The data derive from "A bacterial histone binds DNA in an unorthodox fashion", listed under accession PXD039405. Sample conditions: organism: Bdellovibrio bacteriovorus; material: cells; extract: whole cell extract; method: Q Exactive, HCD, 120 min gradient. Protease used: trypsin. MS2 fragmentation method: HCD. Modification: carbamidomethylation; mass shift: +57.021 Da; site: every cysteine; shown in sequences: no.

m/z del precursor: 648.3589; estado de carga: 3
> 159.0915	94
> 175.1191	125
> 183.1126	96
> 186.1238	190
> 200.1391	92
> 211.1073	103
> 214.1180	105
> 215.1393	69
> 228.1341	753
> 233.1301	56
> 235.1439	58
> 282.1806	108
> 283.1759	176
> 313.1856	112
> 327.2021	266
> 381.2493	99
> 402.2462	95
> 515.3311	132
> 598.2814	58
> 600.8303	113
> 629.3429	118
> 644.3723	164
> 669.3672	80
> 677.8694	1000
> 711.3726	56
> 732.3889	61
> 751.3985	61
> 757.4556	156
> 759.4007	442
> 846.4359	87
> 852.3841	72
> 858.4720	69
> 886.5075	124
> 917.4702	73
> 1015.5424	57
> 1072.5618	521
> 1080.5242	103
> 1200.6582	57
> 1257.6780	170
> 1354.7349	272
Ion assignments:
y1	175.1191
y3	402.2462
y4	515.3311
y5	644.3723
y6	757.4556
y8	1015.5424
y9	1072.5618
y10	1200.6582
y10(2+)	600.8303
y11	1257.6780
y11(2+)	629.3429
y12	1354.7349
y12(2+)	677.8694
y13(2+)	759.4007
y15(2+)	858.4720
b2	228.1341
b3	327.2021
b2-17	211.1073
a2	200.1391
int. GK	186.1238
int. NV	214.1180
int. PGK	283.1759
int. NVV	313.1856
int. PGKGEE	598.2814
Likeliest peptide: INVVYPGKGEELEILNR (prob. 0.99)
Mods: none
Calculated monoisotopic mass: 1942.0524 Da
Backbone bonds with an ion: 13 of 16
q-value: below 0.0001
Order not shown by the fragments: I1-N2, L15-N16